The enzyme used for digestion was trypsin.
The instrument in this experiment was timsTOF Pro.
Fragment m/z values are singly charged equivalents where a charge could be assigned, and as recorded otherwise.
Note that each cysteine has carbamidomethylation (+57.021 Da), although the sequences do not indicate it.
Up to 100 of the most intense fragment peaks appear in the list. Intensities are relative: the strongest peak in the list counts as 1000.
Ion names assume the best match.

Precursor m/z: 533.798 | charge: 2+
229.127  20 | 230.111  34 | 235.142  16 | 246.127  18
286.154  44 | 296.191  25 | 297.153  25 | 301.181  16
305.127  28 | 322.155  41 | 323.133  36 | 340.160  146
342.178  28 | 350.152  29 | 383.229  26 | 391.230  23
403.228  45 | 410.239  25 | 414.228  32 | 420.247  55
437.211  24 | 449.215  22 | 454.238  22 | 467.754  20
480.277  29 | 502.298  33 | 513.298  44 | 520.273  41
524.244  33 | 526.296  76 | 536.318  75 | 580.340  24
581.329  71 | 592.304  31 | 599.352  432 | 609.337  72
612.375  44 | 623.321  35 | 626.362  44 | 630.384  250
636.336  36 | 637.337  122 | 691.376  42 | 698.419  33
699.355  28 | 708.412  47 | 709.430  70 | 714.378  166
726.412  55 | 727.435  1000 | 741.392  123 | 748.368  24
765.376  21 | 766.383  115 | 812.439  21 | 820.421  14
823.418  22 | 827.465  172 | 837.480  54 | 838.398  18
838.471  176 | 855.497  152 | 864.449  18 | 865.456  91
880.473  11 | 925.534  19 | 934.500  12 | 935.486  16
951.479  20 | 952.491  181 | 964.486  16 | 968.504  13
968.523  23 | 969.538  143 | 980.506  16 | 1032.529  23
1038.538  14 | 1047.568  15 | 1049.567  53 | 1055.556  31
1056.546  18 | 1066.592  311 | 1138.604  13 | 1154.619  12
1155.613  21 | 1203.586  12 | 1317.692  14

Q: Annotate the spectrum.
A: {"y7": 727.435, "p": 1066.592, "y6": 630.384, "y8-NH3": 838.471, "y8": 855.497, "b3": 340.160, "y9": 969.538, "int PPLTAT": 581.329, "y7-H2O": 709.430, "y4": 420.247, "y8-H2O": 837.480, "y6-H2O": 612.375, "b3-H2O": 322.155, "b3-NH3": 323.133, "int PLTA": 383.229, "b4": 437.211}

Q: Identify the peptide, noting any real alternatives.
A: PNQPPLTATK, 99%